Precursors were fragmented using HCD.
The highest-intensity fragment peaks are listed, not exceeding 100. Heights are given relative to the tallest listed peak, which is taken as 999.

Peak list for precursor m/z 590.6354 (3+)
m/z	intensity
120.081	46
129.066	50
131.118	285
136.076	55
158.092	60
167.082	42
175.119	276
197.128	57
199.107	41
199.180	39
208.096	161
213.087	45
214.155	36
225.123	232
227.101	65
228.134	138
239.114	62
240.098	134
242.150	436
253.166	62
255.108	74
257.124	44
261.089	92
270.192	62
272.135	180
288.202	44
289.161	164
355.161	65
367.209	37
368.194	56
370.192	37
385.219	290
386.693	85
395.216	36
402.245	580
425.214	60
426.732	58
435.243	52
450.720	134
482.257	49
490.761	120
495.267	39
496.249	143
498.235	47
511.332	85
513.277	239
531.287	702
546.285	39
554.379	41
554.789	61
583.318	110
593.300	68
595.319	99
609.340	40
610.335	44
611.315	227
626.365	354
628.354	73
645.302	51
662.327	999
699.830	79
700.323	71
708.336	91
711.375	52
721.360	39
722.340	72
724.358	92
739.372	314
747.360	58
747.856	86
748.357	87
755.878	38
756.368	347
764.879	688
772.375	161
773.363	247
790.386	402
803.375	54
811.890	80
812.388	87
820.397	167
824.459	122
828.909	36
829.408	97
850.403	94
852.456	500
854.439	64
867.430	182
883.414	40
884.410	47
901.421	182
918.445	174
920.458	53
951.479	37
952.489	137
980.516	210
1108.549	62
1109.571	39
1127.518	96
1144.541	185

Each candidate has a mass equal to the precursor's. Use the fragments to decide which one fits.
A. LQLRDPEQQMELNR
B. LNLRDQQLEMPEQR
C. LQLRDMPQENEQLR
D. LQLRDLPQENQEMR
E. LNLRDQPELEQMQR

Answer: A, LQLRDPEQQMELNR.

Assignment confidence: 0.99
Fragment assignments:
| m/z | ion |
|---|---|
| 158.092 | y1-NH3+ |
| 175.119 | y1+ |
| 199.107 | int. PE-CO |
| 213.087 | int. DP |
| 214.155 | a2+ |
| 225.123 | b2-NH3+ |
| 227.101 | int. PE |
| 228.134 | int. LN |
| 242.150 | b2+ |
| 257.124 | int. QQ |
| 261.089 | int. ME |
| 270.192 | int. LR |
| 272.135 | y2-NH3+ |
| 289.161 | y2+ |
| 355.161 | int. PEQ |
| 385.219 | y3-NH3+ |
| 386.693 | y6-H2O++ |
| 402.245 | y3+ |
| 426.732 | b7++ |
| 450.720 | y7-H2O++ |
| 490.761 | b8++ |
| 511.332 | b4+ |
| 513.277 | y4-H2O+ |
| 531.287 | y4+ |
| 554.789 | b9++ |
| 609.340 | b5-NH3+ |
| 626.365 | b5+ |
| 645.302 | y5-NH3+ |
| 662.327 | y5+ |
| 699.830 | y11-NH3++ |
| 708.336 | y11++ |
| 755.878 | y12-H2O++ |
| 756.368 | y12-NH3++ |
| 764.879 | y12++ |
| 772.375 | y6-H2O+ |
| 773.363 | y6-NH3+ |
| 790.386 | y6+ |
| 820.397 | y13-NH3++ |
| 824.459 | a7+ |
| 828.909 | y13++ |
| 852.456 | b7+ |
| 901.421 | y7-NH3+ |
| 918.445 | y7+ |
| 980.516 | b8+ |
| 1127.518 | y9-NH3+ |
| 1144.541 | y9+ |